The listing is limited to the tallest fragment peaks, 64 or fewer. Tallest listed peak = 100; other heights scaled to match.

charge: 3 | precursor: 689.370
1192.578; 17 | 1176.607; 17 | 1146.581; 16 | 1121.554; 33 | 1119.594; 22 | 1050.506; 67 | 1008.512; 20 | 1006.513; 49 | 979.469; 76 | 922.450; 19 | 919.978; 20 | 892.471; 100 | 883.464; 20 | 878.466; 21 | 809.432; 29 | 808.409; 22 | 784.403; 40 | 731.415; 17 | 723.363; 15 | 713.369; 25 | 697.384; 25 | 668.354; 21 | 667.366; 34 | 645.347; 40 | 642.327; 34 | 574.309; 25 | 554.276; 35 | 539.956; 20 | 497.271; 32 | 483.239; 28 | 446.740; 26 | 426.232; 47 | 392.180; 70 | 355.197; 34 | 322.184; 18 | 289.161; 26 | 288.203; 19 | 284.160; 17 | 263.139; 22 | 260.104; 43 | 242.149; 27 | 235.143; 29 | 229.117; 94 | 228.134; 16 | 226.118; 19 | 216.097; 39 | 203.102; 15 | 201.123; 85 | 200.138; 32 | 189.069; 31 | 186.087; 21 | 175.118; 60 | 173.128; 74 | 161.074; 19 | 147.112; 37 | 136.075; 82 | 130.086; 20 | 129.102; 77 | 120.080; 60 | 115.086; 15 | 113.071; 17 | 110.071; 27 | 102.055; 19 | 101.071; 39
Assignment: VEYVLQSQINPQLAGHGGR
Est. probability: 0.90
Chemical formula: C90H144N28O28
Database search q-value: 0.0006
Neutral mass: 2065.088 Da
Order not fixed by the main ion series: V1-E2, V4-Q8, P11-Q12, G15-H16
Fragment ions: 175.118 (y1) | 289.161 (y3) | 483.239 (y5) | 554.276 (y6) | 667.366 (y7) | 892.471 (y9) | 446.740 (y9++) | 1006.513 (y10) | 1119.594 (y11) | 229.117 (b2) | 392.180 (b3) | 723.363 (y14-NH3++) | 201.123 (a2) | 242.149 (int. LAG) | 101.071 (immonium Q) | 102.055 (immonium E) | 110.071 (immonium H) | 136.075 (immonium Y)

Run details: For digestion, trypsin was used. MS/MS acquired on Q Exactive HF.